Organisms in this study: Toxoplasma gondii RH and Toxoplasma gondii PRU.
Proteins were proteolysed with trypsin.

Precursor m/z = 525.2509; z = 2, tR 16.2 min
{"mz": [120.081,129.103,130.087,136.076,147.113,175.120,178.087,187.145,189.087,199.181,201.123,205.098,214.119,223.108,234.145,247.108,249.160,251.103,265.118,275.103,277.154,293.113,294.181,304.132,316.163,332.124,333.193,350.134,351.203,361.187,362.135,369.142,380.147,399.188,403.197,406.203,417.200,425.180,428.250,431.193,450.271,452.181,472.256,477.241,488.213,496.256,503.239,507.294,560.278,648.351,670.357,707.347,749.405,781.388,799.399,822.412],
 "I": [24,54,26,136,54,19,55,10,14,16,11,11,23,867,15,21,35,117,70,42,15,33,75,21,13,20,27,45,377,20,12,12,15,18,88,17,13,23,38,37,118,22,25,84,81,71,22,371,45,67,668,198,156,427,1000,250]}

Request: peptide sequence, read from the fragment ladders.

At charge 2+, a precursor m/z of 525.2509 gives a neutral mass of 1048.487 Da.

From the C-terminus, the y series, with water plus one proton (19.018) as its origin:
y1 147.113: +128.095 = K
y2 294.181: +147.068 = F
y3 351.203: +57.022 = G
y4 450.271: +99.068 = V
y5 507.294: +57.023 = G
y6 670.357: +163.063 = Y
y7 799.399: +129.042 = E
MH+ exceeds the last y ion by 250.10, corresponding to possibly S + Y (order not shown)

In the b series, reading runs from the N-terminus and begins at a proton (1.007):
b2 251.103: +250.096 = possibly S + Y (order not shown)
b3 380.147: +129.044 = E

Reading, N- to C-terminus: <gap 250.096>EYGVGFK (unresolved stretches are given as masses).

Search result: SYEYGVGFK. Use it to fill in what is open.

- SY: calculated 250.095, observed 250.096
Total: 1048.487 Da calculated, 1048.487 Da from the precursor.

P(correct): 0.99
Peak labels: 799.399 [y7], 223.108 [a2], 670.357 [y6], 781.388 [y7-18], 351.203 [y3], 507.294 [y5], 136.076 [imm. Y], 450.271 [y4], 251.103 [b2], 294.181 [y2], 265.118 [internal YE-28], 147.113 [y1], 129.103 [y1-18], 350.134 [internal EYG], 275.103 [internal YE-18], 293.113 [internal YE], 333.193 [y3-18], 130.087 [y1-17], 120.081 [imm. F], 214.119 [internal GVG], 332.124 [internal EYG-18], 361.187 [internal GVGF], 380.147 [b3], 277.154 [y2-17], 362.135 [b3-18], 205.098 [internal GF]